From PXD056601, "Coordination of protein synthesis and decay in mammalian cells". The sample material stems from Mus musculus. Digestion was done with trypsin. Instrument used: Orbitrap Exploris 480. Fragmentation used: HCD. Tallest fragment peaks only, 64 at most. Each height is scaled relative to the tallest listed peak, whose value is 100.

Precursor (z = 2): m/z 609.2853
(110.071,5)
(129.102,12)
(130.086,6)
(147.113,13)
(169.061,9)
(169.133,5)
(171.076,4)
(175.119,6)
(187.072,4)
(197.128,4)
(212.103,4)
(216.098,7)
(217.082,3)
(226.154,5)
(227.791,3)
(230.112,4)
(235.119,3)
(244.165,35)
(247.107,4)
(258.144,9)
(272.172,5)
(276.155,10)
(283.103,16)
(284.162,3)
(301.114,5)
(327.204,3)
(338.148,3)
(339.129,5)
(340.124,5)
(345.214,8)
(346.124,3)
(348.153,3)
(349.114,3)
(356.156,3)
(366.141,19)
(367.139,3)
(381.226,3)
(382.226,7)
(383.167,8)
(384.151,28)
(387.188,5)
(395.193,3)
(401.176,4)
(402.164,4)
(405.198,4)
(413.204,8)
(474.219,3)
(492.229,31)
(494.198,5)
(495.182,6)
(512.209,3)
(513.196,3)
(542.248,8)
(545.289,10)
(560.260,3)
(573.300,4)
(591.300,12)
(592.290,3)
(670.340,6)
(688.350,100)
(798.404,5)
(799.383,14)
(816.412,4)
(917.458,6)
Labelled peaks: 129.102 [y1-H2O], 130.086 [y1-NH3], 147.113 [y1], 169.061 [b2-H2O], 169.133 [internal-PV-CO], 187.072 [b2], 197.128 [internal-PV], 212.103 [internal-TQ-H2O], 216.098 [internal-NT], 217.082 [internal-SE], 230.112 [internal-TQ], 258.144 [y2-H2O], 276.155 [y2], 283.103 [b3-H2O], 284.162 [internal-PVS], 301.114 [b3], 346.124 [internal-SEE], 384.151 [b4-H2O], 387.188 [y3-H2O], 401.176 [internal-GNTQ], 402.164 [b4], 405.198 [y3], 413.204 [internal-PVSE], 474.219 [y4-H2O], 492.229 [y4], 512.209 [b5-H2O], 513.196 [b5-NH3], 542.248 [internal-PVSEE], 591.300 [y5], 670.340 [y6-H2O], 688.350 [y6], 798.404 [y7-H2O], 799.383 [y7-NH3], 816.412 [y7], 917.458 [y8]
Best hit: EGNTQPVSEEK - 0.99
Elemental formula: C49H80N14O22 | Calculated mass: 1216.5572 Da | Protein match: ATPase family gene 2 protein homolog A (Afg2a, Q3UMC0) | Position in protein: 297-307 | Taxon: Mus musculus | Observed mass: 1216.556 Da